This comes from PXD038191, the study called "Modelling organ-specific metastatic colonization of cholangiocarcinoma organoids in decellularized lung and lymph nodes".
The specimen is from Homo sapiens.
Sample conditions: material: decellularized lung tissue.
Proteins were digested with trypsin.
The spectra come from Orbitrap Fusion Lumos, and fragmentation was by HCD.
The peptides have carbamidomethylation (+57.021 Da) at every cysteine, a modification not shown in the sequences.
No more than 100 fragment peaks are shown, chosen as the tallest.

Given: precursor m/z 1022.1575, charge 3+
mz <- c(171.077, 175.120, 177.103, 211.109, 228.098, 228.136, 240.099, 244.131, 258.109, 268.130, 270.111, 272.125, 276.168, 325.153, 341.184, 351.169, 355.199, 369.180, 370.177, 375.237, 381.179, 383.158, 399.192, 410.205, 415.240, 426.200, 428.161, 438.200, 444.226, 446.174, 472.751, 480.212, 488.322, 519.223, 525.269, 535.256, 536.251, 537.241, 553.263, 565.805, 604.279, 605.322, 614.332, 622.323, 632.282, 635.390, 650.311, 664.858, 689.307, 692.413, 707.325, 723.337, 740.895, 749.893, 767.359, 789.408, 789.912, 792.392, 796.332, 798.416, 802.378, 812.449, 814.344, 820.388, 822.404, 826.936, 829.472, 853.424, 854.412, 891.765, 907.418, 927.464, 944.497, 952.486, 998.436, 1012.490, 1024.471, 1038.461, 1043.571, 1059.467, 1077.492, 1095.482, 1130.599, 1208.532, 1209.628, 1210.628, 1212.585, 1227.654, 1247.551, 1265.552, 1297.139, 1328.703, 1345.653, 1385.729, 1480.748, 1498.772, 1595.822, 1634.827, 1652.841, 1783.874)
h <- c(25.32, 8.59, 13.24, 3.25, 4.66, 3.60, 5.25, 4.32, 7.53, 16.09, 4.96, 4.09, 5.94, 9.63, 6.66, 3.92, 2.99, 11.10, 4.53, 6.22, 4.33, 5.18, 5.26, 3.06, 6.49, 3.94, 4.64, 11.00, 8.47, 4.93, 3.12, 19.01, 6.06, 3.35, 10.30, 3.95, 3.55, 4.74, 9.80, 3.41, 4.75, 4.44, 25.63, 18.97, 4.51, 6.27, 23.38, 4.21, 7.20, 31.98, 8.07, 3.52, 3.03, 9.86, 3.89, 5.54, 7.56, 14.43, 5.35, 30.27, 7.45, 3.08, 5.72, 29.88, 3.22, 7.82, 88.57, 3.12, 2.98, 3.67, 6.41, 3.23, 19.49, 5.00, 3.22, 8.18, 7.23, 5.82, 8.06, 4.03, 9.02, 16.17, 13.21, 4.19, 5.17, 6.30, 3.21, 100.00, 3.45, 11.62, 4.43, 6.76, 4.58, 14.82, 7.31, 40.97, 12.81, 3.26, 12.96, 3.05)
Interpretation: GFP(ox)GPP(ox)GPDGLP(ox)GSMGPP(ox)GTPSVDHGFLVTR
Assignment confidence: tentative
Neutral mass: 3063.451 Da
Peaks accounted for: internal-P(ox)G at 171.077, y1 at 175.120, a2 at 177.103, internal-PP(ox) at 211.109, internal-P(ox)GS-H2O at 240.099, internal-P(ox)GS at 258.109, internal-P(ox)GP at 268.130, internal-GPD at 270.111, internal-P(ox)GT at 272.125, y2 at 276.168, internal-GPP(ox)G at 325.153, internal-GLP(ox)G at 341.184, internal-PP(ox)GT at 369.180, y3 at 375.237, internal-P(ox)GPP(ox) at 381.179, internal-P(ox)GPD at 383.158, internal-DGLP(ox) at 399.192, y7++ at 415.240, internal-P(ox)GPP(ox)G at 438.200, internal-P(ox)GSMG at 446.174, y8++ at 472.751, internal-PP(ox)GPD at 480.212, y4 at 488.322, internal-P(ox)GPP(ox)GP at 535.256, internal-PSVDH at 536.251, internal-P(ox)GPDGL at 553.263, y10++ at 565.805, y11-H2O++ at 605.322, y11++ at 614.332, y5 at 635.390, y12++ at 664.858, y6 at 692.413, y14++ at 749.893, y15-H2O++ at 789.408, y15-H2O++ isotope at 789.912, y15++ at 798.416, y7-NH3 at 812.449, y16++ at 826.936, y7 at 829.472, y8-NH3 at 927.464, y8 at 944.497, y20-NH3++ at 1012.490, b11 at 1024.471, y9 at 1043.571, y10 at 1130.599, y11-NH3 at 1210.628, y11 at 1227.654, y26++ at 1297.139, y12 at 1328.703, y27++ at 1345.653, y13 at 1385.729, y14-H2O at 1480.748, y14 at 1498.772, y15 at 1595.822, y16-H2O at 1634.827, y16 at 1652.841, y17 at 1783.874